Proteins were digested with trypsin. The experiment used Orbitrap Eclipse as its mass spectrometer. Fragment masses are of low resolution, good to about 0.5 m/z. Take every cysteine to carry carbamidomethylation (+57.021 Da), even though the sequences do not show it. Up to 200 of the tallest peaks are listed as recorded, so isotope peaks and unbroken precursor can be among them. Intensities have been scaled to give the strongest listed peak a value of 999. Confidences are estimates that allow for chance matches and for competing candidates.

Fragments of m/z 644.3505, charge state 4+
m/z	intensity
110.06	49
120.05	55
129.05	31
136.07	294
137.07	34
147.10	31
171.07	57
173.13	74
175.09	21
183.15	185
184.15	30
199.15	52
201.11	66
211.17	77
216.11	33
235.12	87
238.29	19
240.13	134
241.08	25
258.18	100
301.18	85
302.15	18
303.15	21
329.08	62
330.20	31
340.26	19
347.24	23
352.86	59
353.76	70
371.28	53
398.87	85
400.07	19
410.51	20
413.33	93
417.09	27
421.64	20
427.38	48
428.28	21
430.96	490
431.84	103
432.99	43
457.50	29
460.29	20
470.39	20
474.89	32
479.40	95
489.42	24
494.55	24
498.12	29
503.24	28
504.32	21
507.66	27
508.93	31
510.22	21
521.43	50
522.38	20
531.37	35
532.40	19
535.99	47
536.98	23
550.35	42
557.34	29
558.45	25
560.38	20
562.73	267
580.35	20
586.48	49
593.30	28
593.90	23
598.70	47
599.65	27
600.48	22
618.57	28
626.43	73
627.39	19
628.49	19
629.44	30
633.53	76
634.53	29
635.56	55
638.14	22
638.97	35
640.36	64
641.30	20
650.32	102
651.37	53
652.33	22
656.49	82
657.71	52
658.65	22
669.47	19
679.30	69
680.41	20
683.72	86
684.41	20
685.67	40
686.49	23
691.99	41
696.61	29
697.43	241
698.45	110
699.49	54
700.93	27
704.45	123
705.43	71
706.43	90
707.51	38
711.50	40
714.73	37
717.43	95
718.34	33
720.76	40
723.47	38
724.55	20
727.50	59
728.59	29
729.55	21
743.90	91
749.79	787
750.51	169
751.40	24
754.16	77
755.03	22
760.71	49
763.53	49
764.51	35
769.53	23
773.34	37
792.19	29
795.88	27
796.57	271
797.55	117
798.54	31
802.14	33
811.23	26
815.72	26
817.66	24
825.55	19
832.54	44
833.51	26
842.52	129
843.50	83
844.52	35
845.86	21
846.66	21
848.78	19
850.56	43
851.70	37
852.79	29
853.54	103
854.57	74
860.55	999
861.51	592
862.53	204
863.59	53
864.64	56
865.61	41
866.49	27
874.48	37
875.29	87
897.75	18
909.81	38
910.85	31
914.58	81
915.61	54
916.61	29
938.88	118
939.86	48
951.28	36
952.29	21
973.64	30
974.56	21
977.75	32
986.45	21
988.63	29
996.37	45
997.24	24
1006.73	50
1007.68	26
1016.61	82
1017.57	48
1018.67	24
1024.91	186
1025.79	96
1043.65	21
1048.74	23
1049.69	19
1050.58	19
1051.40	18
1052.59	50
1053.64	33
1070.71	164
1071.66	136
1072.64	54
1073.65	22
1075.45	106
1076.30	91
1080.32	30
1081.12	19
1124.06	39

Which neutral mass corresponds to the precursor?
2573.373 Da, calculated as (m/z − 1.00728) × 4.

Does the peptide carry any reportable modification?
The answer is no.

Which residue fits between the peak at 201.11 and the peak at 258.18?
Subtraction gives 57.07, which matches the residue mass of glycine (G) (57.02).

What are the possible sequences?
LSGAPTGDGAGALHALHALHAPVLAEK - near certain, 99%

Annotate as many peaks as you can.
y1 = 147.10; y3 = 347.24; y6 = 656.49; y7 = 727.50; y19 2+ = 938.88; y21 2+ = 1024.91; y21 3+ = 683.72; y22 2+ = 1075.45; y22 3+ = 717.43; y23 3+ = 749.79; b2 = 201.11; b3 = 258.18; b2-H2O = 183.15; b3-H2O = 240.13; a4 = 301.18; imm H = 110.06; y7 iso1 = 728.59